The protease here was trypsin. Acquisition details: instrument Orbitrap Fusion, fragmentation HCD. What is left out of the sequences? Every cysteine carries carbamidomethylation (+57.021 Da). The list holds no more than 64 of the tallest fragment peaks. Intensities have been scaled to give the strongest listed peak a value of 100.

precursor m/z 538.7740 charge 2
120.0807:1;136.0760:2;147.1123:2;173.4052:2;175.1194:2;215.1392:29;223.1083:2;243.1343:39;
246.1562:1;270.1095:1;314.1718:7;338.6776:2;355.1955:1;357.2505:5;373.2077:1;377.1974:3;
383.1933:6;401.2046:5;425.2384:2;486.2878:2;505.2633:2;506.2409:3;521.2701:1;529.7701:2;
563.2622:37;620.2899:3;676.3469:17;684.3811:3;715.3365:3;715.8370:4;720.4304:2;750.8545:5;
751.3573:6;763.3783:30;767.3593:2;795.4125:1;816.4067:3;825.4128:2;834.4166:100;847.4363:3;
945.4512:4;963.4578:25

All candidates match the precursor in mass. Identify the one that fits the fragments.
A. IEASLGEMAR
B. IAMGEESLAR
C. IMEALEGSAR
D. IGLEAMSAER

The peptide is IEASLGEMAR (A). Series b and y, matched ions: 13 for A, 3 for B, 3 for C and 2 for D.

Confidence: very high, 99%
Ions assigned:
175.1194: y1
246.1562: y2
377.1974: y3
506.2409: y4
563.2622: y5
676.3469: y6
338.6776: y6²⁺
763.3783: y7
834.4166: y8
963.4578: y9
243.1343: b2
314.1718: b3
401.2046: b4
816.4067: y8-H2O
945.4512: y9-H2O
383.1933: b4-H2O
215.1392: a2
373.2077: a4
529.7701: p-H2O²⁺